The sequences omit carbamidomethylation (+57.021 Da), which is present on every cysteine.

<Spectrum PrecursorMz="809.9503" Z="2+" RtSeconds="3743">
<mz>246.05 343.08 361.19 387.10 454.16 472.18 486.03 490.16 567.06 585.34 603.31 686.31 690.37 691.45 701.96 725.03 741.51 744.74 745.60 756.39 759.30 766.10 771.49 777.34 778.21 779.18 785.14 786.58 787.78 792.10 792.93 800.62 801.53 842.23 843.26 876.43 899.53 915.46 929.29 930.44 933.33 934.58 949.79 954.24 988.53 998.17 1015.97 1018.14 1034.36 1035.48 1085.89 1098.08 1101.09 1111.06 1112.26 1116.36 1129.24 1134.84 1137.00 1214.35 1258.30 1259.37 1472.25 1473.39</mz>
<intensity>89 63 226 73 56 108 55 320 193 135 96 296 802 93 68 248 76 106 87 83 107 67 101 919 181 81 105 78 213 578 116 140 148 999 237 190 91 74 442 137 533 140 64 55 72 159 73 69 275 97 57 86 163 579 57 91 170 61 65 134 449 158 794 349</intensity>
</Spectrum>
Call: [+43.0058]-TILTLTGVSSLEDVK (very likely)
Modifications: carbamylation on the N-terminus
Intensity explained: 57%
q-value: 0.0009
From protein: Glycerol-3-phosphate phosphatase (Pgp, Q8CHP8)
Residues the ladder does not order: T1-T4, V14-K15
Peak labels: 246.05 -> y2, 361.19 -> y3, 454.16 -> b4-18, 472.18 -> b4, 490.16 -> y4, 567.06 -> b5-18, 585.34 -> b5, 603.31 -> y5, 686.31 -> b6, 690.37 -> y6, 691.45 -> y6 isotope, 759.30 -> y7-18, 777.34 -> y7, 778.21 -> y7 isotope, 800.62 -> precursor-18^2+, 842.23 -> b8, 843.26 -> b8 isotope, 876.43 -> y8, 915.46 -> y9-18, 929.29 -> b9, 930.44 -> b9 isotope, 933.33 -> y9, 988.53 -> a10, 1034.36 -> y10, 1035.48 -> y10 isotope, 1258.30 -> b12, 1259.37 -> b12 isotope

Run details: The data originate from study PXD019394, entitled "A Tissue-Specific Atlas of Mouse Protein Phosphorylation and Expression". The sample under study is from Mus musculus. Experimental condition: run type: fraction series; material: testis; extract: phosphopeptides, SCX-IMAC enrichment; fraction: 2. enzyme=trypsin. The fragmentation method was CID, and the measurements were made on LTQ Orbitrap. Fragment masses are of low resolution, good to about 0.5 m/z.